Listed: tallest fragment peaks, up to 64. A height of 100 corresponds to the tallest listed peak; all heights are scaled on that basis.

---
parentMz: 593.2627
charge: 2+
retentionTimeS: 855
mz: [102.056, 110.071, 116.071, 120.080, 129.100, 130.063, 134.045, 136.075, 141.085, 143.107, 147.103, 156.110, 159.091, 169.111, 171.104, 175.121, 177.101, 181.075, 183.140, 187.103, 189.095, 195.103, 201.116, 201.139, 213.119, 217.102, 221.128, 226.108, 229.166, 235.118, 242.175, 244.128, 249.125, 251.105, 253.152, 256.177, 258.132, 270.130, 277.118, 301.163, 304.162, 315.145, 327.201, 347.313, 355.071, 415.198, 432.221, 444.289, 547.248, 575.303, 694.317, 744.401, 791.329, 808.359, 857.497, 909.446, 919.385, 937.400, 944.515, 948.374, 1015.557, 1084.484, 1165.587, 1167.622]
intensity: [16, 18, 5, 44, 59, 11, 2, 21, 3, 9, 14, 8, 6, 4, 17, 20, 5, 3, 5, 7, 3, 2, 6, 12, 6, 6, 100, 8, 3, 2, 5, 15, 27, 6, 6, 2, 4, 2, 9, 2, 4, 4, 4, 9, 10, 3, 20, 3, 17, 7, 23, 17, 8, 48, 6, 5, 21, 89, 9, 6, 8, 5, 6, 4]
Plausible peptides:
1. TFENFDQER 0.99
Modified residues: none
Chemical formula: C51H72N14O19
Explained intensity: 53%
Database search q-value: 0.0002
Neutral mass: 1184.511 Da
Assignments: 221.128 = a2 | 937.400 = y7 | 808.359 = y6 | 120.080 = F immonium | 249.125 = b2 | 694.317 = y5 | 919.385 = y7-H2O | 432.221 = y3 | 175.121 = y1 | 547.248 = y4 | 102.056 = E immonium | 277.118 = internal FE | 791.329 = y6-NH3 | 304.162 = y2 | 415.198 = y3-NH3

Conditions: Peptides were produced with trypsin as the protease.